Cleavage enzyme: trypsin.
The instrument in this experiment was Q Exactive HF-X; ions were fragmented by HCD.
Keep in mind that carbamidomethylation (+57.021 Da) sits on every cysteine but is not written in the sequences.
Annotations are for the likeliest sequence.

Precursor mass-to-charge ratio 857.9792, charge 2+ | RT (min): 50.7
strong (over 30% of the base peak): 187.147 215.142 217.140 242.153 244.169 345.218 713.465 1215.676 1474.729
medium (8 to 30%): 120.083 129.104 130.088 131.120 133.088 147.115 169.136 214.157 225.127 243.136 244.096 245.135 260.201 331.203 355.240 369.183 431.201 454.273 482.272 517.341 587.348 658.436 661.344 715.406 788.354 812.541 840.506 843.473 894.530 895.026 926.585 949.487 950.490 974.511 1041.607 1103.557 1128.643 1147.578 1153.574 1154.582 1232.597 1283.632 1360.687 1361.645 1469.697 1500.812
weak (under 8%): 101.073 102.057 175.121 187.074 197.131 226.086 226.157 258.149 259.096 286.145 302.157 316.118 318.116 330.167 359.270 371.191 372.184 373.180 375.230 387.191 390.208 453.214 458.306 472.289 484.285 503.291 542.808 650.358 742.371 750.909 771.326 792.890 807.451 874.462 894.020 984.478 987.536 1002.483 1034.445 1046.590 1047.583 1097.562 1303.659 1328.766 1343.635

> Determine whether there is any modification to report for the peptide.
Yes, the following: deamidation on N3.

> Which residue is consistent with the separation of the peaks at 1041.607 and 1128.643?
A difference of 87.036 is observed; it matches serine (S), residue mass 87.032.

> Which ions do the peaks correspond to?
147.12 is y1 +K, 260.20 is y2 +L, 359.27 is y3 +V, 517.34 is y5 +GT, 713.47 is y7 +PV, 812.54 is y8 +V, 926.59 is y9 +N, 1041.61 is y10 +D, 1128.64 is y11 +S, 1215.68 is y12 +S, 1328.77 is y13 +L, 1500.81 is y15 +N[Deamidated]G, 750.91 is y15(2+), 807.45 is y16(2+) +L, 215.14 is b2 +TL, 330.17 is b3 +N[Deamidated], 387.19 is b4 +G, 1002.48 is b10, 129.10 is y1-H2O, 130.09 is y1-NH3, 197.13 is b2-H2O, 369.18 is b4-H2O, 482.27 is b5-H2O, 984.48 is b10-H2O, 187.15 is a2, 258.15 is GLS internal, 286.15 is LN[Deamidated]G internal, 454.27 is PVGTV internal

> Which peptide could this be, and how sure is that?
TLN[Deamidated]GLSSDNVPVGTVLK (99%)

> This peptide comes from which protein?
LysM domain-containing protein (CKN69_10475, A0A7Z8CXA0, Carnobacterium divergens), residues 179 to 195; it is shared, with other genes numbering 1.

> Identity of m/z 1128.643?
m/z 1128.643 is labelled y11, which refers to the last 11 residues (SDNVPVGTVLK), charge 1+.

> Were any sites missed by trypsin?
No missed sites.